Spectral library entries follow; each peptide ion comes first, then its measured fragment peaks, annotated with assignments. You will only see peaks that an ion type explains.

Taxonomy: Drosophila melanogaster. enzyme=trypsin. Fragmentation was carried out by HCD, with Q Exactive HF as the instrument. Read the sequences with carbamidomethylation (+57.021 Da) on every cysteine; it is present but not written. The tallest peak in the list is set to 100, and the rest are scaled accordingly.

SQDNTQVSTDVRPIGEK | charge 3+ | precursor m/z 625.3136
#1 129.10;18 "y1-H2O"
#2 130.09;16 "y1-NH3"
#3 147.11;21 "y1"
#4 188.10;4 "a2"
#5 198.09;6 "b2-H2O"
#6 199.07;15 "b2-NH3"
#7 212.10;11 "int TQ-H2O"
#8 216.10;69 "b2"
#9 230.08;25 "int DN"
#10 230.11;25 "int TQ"
#11 311.17;4 "int TQV-H2O"
#12 313.11;19 "b3-H2O"
#13 314.10;14 "b3-NH3"
#14 329.18;3 "int TQV"
#15 331.12;34 "b3"
#16 333.18;20 "y3"
#17 344.16;4 "int NTQ"
#18 399.75;73 "y7++"
#19 459.18;10 "int QDNT"
#20 543.32;23 "y5"
#21 551.30;41 "y10++"
#22 600.84;18 "y11++"
#23 655.86;6 "y12-H2O++"
#24 656.36;22 "y12-NH3++"
#25 664.87;16 "y12++"
#26 699.41;12 "y6"
#27 706.38;5 "y13-H2O++"
#28 715.39;16 "y13++"
#29 763.41;4 "y14-H2O++"
#30 772.42;19 "y14++"
#31 798.48;68 "y7"
#32 820.91;4 "y15-H2O++"
#33 821.41;15 "y15-NH3++"
#34 829.92;29 "y15++"
#35 913.51;19 "y8"
#36 997.55;3 "y9-NH3"
#37 1014.55;25 "y9"
#38 1083.58;4 "y10-H2O"
#39 1101.59;100 "y10"
#40 1200.66;45 "y11"
#41 1328.72;5 "y12"
Estimated probability: 99%